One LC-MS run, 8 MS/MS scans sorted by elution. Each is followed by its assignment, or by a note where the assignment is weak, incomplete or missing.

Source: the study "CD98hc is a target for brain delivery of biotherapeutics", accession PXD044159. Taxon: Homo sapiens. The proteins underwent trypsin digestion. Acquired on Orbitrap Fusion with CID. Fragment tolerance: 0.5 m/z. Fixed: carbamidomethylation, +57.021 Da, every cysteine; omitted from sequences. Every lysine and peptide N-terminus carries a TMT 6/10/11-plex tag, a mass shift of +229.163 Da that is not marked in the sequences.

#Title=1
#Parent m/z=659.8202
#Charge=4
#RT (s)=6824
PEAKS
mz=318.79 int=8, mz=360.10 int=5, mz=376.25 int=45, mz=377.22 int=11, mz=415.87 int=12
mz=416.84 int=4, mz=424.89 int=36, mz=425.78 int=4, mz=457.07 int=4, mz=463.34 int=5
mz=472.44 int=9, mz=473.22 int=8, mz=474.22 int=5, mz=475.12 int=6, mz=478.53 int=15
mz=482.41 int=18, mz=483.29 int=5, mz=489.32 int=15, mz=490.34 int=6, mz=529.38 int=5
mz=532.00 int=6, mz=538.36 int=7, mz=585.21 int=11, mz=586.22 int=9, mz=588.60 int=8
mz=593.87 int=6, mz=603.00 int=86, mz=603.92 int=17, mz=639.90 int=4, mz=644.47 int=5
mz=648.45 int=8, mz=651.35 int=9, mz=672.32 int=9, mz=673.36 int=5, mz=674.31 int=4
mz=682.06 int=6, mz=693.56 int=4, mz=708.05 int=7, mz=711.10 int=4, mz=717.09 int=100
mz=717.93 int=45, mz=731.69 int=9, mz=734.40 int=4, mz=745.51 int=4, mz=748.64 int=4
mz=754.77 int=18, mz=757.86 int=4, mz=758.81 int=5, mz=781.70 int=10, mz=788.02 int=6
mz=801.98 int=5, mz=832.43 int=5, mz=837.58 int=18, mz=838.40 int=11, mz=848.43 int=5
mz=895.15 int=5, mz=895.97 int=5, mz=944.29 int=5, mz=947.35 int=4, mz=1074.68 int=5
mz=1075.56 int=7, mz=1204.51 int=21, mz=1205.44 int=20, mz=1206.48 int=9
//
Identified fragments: {"y3++": 318.79, "y1+": 376.25, "y1+ isotope": 377.22, "y5++": 424.89, "y6++": 482.41, "y2+": 489.32, "y2+ isotope": 490.34, "y8++": 588.60, "b7++": 603.00, "a3+": 644.47, "b8++": 651.35, "b3+": 672.32, "y10++": 717.09, "b9++": 731.69, "y4-NH3+": 734.40, "y11++": 781.70, "b10++": 788.02, "b4+": 832.43, "b11++": 837.58, "y5+": 848.43, "b5+": 947.35, "b6+": 1075.56, "b7+": 1204.51, "b7+ isotope": 1205.44}
Proposed sequence: QWQCDQEPCLVDPDM[Oxidation]IK (99%)
Protein match: Tubulointerstitial nephritis antigen-like (TINAGL1, Q9GZM7); Protein's organism: Homo sapiens

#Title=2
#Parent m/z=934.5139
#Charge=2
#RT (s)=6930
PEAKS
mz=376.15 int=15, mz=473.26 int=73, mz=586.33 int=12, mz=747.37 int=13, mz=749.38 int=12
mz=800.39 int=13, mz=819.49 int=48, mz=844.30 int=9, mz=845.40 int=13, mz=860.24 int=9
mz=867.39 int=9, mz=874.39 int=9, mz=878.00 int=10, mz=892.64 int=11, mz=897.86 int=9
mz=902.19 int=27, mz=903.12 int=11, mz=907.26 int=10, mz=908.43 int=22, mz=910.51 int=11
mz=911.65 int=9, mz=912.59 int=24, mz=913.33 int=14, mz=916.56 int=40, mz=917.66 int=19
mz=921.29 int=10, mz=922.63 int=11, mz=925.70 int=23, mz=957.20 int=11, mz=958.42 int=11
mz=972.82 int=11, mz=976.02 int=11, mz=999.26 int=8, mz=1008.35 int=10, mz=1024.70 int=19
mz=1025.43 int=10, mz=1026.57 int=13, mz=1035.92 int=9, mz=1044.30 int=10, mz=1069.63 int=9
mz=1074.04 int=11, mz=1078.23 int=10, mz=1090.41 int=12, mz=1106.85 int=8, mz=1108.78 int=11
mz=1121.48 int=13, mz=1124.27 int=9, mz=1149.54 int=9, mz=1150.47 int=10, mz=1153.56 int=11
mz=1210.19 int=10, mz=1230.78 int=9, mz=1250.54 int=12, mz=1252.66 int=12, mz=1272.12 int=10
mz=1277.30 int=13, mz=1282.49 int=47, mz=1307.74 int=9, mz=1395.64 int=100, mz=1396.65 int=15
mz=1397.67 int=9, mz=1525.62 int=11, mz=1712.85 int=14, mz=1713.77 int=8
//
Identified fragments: {"y1+": 376.15, "y2+": 473.26, "y3+": 586.33, "b4+": 747.37, "y5+": 844.30, "b5+": 910.51, "precursor-H2O++": 925.70, "y7+": 1121.48, "b7+": 1153.56, "y8+": 1250.54, "b8+": 1282.49, "b9+": 1395.64, "b9+ isotope": 1396.65, "y9+": 1397.67, "y10+": 1525.62}
Proposed sequence: LQFEYNEEIPK (99%)
Protein match: 1-phosphatidylinositol 4,5-bisphosphate phosphodiesterase epsilon-1 (PLCE1, Q9P212); Protein's organism: Homo sapiens

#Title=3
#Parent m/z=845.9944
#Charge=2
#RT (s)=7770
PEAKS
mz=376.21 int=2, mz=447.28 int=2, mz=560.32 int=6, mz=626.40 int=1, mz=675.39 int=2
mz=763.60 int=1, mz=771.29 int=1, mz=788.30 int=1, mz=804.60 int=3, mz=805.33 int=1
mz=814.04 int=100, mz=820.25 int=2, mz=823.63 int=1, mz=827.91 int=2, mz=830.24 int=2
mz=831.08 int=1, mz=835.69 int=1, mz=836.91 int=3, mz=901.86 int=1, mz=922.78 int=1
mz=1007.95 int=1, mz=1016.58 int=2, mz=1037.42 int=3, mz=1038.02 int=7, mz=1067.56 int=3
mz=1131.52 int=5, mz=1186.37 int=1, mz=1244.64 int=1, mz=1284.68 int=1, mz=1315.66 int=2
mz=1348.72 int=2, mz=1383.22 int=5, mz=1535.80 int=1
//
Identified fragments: {"y1+": 376.21, "y2+": 447.28, "y3+": 560.32, "y5+": 804.60, "precursor-H2O++": 836.91, "b8+": 1131.52, "b9+": 1244.64, "b10+": 1315.66}
Proposed sequence: LGQM[Oxidation]LVEDIAK (90%)
Protein match: Glutathione hydrolase 5 proenzyme (GGT5, P36269); Protein's organism: Homo sapiens

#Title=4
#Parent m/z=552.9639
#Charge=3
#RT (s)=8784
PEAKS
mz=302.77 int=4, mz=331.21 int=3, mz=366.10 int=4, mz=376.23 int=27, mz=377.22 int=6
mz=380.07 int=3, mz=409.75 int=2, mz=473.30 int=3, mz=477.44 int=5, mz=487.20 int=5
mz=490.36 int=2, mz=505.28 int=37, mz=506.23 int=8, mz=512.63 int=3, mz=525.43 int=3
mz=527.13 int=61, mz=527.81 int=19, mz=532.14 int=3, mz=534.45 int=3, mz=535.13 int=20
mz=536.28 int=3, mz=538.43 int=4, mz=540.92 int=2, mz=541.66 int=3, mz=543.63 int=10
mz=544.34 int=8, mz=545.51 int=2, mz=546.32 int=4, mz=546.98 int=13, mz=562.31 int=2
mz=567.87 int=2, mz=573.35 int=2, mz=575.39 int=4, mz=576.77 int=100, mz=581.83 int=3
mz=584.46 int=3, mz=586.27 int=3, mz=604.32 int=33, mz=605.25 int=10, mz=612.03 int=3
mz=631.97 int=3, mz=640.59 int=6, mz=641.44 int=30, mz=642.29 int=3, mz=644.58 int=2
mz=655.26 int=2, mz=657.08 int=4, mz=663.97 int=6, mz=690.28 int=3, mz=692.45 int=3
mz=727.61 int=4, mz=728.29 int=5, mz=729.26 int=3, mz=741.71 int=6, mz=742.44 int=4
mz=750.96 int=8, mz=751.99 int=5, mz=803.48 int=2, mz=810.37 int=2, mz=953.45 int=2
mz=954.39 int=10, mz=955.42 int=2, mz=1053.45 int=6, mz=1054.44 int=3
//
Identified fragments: nothing assigned
Proposed sequence: no peptide assigned

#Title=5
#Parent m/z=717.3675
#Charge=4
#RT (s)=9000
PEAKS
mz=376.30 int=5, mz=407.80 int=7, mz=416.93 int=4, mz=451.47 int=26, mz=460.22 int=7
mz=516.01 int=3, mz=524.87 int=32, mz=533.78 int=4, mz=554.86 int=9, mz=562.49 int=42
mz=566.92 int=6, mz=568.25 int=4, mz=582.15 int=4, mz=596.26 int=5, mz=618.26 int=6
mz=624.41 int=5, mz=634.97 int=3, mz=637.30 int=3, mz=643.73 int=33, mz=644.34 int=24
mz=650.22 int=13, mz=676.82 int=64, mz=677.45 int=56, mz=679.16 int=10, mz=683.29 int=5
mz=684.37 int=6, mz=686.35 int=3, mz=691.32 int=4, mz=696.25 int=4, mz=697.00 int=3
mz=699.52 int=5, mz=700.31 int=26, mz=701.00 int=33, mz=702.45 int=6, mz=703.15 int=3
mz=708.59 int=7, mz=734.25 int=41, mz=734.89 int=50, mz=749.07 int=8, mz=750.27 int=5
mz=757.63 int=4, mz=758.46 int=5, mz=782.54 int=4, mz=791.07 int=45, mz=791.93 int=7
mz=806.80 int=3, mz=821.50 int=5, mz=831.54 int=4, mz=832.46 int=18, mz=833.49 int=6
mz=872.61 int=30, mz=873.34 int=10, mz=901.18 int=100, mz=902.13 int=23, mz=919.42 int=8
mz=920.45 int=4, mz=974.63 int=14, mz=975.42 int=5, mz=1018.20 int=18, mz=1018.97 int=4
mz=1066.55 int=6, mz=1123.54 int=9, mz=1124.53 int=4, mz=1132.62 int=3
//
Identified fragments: {"y9++": 554.86, "b9++": 562.49, "b4+": 618.26, "y16+++": 650.22, "y11++": 676.82, "y17+++": 679.16, "b11++": 700.31, "y12++": 734.25, "y13++": 791.07, "b6+": 832.46, "b6+ isotope": 833.49, "y14++": 872.61, "y15++": 901.18, "b7+": 919.42, "b7+ isotope": 920.45, "y16++": 974.63, "y17++": 1018.20, "b8+": 1066.55, "b9+": 1123.54, "b9+ isotope": 1124.53}
Proposed sequence: STEATLSFGYLDPFPPEERPEVR (90%)
Protein match: Contactin-1 (CNTN1, Q12860); Protein's organism: Homo sapiens

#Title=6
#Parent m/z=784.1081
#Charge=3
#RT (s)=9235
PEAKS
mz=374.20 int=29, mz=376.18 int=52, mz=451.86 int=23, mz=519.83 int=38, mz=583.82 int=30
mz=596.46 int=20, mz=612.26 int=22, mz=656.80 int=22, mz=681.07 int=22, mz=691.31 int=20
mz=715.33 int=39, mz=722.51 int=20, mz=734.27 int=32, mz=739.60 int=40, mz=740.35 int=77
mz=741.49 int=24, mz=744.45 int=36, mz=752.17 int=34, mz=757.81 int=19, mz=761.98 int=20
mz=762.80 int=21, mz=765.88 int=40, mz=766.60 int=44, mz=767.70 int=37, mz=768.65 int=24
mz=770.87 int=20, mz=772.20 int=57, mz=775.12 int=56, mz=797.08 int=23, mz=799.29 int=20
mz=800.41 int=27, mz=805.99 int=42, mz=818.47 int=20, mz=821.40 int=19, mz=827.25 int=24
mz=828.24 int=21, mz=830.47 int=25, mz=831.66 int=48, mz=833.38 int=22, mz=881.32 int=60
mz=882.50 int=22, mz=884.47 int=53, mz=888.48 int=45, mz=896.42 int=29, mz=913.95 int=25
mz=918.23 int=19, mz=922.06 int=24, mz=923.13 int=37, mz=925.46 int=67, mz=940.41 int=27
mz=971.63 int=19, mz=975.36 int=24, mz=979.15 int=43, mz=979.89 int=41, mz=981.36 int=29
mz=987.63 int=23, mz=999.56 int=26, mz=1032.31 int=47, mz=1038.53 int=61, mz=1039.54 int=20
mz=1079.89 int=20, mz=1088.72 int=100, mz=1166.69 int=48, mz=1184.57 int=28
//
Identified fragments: {"y11-H2O++ or b9++": 583.82, "b10++": 612.26, "y12++": 656.80, "b5+": 715.33, "b12++": 734.27, "y6+": 740.35, "y6+ isotope": 741.49, "b13++": 762.80, "b14-H2O++": 797.08, "b14++": 805.99, "y15++": 818.47, "y8+": 884.47, "b7+": 925.46, "b17++": 975.36, "y9+": 999.56, "b18++": 1032.31, "b8+": 1038.53, "b8+ isotope": 1039.54, "b19++": 1088.72, "b9+": 1166.69, "y11+": 1184.57}
Proposed sequence: AALETPIIQGQDGSPELLIR (90%)
Protein match: Cullin-9 (CUL9, Q8IWT3); Protein's organism: Homo sapiens

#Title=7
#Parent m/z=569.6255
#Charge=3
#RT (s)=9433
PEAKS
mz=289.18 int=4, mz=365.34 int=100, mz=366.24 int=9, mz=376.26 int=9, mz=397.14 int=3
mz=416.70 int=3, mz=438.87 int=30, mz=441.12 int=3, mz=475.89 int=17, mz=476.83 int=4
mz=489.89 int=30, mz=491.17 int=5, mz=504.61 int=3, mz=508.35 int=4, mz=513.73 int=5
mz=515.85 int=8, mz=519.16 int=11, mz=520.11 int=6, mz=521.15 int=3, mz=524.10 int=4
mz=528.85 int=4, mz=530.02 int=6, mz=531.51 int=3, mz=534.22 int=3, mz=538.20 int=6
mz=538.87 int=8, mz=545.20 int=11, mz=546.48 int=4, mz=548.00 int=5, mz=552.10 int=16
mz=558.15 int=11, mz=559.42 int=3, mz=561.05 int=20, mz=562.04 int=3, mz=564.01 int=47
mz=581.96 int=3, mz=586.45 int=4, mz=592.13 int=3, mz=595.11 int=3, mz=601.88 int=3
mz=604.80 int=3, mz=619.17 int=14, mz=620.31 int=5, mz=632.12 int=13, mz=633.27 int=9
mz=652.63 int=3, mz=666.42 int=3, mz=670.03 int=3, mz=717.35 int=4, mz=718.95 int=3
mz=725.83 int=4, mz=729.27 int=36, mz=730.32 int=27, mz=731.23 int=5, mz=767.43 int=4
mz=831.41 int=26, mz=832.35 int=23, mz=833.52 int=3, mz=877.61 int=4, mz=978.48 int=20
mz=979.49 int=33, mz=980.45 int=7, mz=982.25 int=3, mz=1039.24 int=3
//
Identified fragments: {"y2+": 289.18, "y6++": 365.34, "y7++": 438.87, "b6++": 489.89, "y4+": 519.16, "b7++": 538.20, "y9++": 545.20, "b3+": 619.17, "b3+ isotope": 620.31, "y5+": 632.12, "y6+": 729.27, "b5+": 831.41, "b6+": 978.48}
Proposed sequence: LEFPDFPIDDNR (98%)
Protein match: Laminin subunit alpha-1 (LAMA1, P25391); Protein's organism: Homo sapiens

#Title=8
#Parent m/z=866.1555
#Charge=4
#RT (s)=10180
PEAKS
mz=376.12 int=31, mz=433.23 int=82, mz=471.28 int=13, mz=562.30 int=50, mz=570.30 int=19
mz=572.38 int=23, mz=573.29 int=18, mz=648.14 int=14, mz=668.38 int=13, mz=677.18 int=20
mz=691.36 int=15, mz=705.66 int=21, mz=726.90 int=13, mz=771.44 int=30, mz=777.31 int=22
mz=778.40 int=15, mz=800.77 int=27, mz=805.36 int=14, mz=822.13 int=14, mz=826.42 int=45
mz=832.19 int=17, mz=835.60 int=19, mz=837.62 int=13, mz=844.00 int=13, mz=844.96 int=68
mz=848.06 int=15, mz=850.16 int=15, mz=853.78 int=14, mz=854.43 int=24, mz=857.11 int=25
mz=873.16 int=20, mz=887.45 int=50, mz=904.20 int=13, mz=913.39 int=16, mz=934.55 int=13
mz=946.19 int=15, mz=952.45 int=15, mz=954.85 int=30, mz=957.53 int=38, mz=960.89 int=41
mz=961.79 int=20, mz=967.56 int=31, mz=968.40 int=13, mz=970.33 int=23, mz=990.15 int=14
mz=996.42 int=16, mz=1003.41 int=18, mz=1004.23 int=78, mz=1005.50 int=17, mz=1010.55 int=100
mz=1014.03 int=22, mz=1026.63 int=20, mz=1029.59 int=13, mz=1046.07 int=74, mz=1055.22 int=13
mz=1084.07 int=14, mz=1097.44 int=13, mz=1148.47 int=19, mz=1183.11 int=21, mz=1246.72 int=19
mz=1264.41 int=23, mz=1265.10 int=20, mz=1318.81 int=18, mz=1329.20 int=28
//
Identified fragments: {"y1+": 376.12, "y2+": 433.23, "y3+": 562.30, "y4+": 691.36, "y10++": 726.90, "b12++": 771.44, "y11++": 777.31, "y5+": 805.36, "b5+": 826.42, "b13++": 844.96, "y13++": 887.45, "b6+": 913.39, "y6+": 934.55, "b15++": 954.85, "y14++": 960.89, "b7+": 970.33, "b16-H2O++": 996.42, "b16++": 1005.50, "y15++": 1026.63, "b17-H2O++": 1046.07, "b17++": 1055.22, "y16++": 1084.07, "y7+": 1097.44, "y17++ or b9-H2O+": 1148.47, "b19++": 1183.11, "y19++": 1246.72, "b20++": 1264.41, "y21++": 1318.81, "b21++": 1329.20}
Proposed sequence: NSM[Oxidation]TFSGPVEDMFGYTVQQYENEEGK (99%)
Protein match: Integrin alpha-1 (ITGA1, P56199); Protein's organism: Homo sapiens